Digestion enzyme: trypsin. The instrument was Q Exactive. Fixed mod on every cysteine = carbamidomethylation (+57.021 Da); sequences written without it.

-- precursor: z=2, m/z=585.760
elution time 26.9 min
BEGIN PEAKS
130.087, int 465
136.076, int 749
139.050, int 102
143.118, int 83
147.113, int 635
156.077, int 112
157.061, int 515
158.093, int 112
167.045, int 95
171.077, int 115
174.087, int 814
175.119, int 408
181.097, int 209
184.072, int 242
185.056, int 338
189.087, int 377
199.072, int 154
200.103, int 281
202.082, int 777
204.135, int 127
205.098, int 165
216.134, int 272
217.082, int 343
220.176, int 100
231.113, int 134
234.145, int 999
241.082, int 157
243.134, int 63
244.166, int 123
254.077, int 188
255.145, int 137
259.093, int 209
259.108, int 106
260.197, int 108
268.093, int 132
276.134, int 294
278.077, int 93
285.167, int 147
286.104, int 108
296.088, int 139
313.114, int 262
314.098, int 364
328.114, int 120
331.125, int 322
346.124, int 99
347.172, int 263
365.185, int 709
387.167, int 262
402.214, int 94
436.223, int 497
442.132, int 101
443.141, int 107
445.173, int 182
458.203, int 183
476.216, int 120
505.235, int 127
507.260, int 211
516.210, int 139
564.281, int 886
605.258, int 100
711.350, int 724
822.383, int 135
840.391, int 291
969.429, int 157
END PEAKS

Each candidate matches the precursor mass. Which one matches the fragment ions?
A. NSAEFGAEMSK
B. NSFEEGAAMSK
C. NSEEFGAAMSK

Option C.

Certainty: confident, 99%
Assigned peaks: 130.087: y1-NH3; 147.113: y1; 174.087: a2; 184.072: b2-H2O; 185.056: b2-NH3; 189.087: internal SE-CO; 199.072: internal SE-H2O; 200.103: internal GAA; 202.082: b2; 205.098: internal FG; 216.134: y2-H2O; 217.082: internal SE; 234.145: y2; 241.082: internal EE-H2O; 259.093: internal EE; 276.134: internal FGA; 313.114: b3-H2O; 314.098: b3-NH3; 328.114: internal SEE-H2O; 331.125: b3; 346.124: internal SEE; 347.172: y3-H2O; 365.185: y3; 436.223: y4; 443.141: b4-NH3; 476.216: y9-H2O(2+); 507.260: y5; 564.281: y6; 711.350: y7; 822.383: y8-H2O; 840.391: y8; 969.429: y9